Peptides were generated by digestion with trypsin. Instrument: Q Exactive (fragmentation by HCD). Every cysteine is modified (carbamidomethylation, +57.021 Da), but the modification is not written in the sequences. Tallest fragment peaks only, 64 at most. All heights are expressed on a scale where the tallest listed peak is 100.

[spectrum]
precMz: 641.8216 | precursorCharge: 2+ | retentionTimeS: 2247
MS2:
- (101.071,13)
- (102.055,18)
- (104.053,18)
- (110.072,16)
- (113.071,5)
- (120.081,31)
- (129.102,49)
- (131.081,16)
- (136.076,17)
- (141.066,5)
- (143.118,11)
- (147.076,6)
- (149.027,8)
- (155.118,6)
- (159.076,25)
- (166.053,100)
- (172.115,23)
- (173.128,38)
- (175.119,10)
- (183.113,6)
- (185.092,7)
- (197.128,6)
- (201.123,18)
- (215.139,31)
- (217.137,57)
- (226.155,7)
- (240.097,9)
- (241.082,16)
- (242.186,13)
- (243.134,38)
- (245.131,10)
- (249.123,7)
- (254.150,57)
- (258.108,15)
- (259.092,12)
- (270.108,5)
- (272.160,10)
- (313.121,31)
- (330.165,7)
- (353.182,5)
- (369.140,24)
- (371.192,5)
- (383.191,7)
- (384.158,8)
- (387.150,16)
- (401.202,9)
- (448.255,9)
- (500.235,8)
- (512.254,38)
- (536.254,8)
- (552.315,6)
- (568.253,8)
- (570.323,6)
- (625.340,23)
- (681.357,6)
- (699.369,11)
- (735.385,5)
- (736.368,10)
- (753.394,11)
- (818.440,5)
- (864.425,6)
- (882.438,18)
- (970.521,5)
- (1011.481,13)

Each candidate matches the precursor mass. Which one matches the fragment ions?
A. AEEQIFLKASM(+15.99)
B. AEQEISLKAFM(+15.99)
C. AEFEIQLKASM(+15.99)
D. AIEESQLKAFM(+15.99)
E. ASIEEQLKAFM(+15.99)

E; ASIEEQLKAFM(+15.99). The matched b and y ions number 1 for A, 6 for B, 1 for C, 7 for D and 12 for E.

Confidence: 0.99
Peak annotations: 166.053 [y1]; 313.121 [y2]; 384.158 [y3]; 512.254 [y4]; 625.340 [y5]; 753.394 [y6]; 882.438 [y7]; 1011.481 [y8]; 159.076 [b2]; 272.160 [b3]; 401.202 [b4]; 970.521 [b9]; 249.123 [y2-CH4SO]; 448.255 [y4-CH4SO]; 736.368 [y6-NH3]; 818.440 [y7-CH4SO]; 864.425 [y7-H2O]; 141.066 [b2-H2O]; 254.150 [b3-H2O]; 383.191 [b4-H2O]; 131.081 [a2]; 173.128 [internal SI-CO]; 183.113 [internal SI-H2O]; 201.123 [internal SI]; 215.139 [internal IE-CO]; 240.097 [internal EQ-H2O]; 241.082 [internal EE-H2O]; 242.186 [internal LK]; 243.134 [internal IE]; 258.108 [internal EQ]; 259.092 [internal EE]; 330.165 [internal SIE]; 353.182 [internal EQL-H2O]; 369.140 [internal EEQ-H2O]; 371.192 [internal EQL]; 387.150 [internal EEQ]; 500.235 [internal IEEQ]; 101.071 [immonium Q]; 102.055 [immonium E]; 104.053 [immonium M]; 120.081 [immonium F]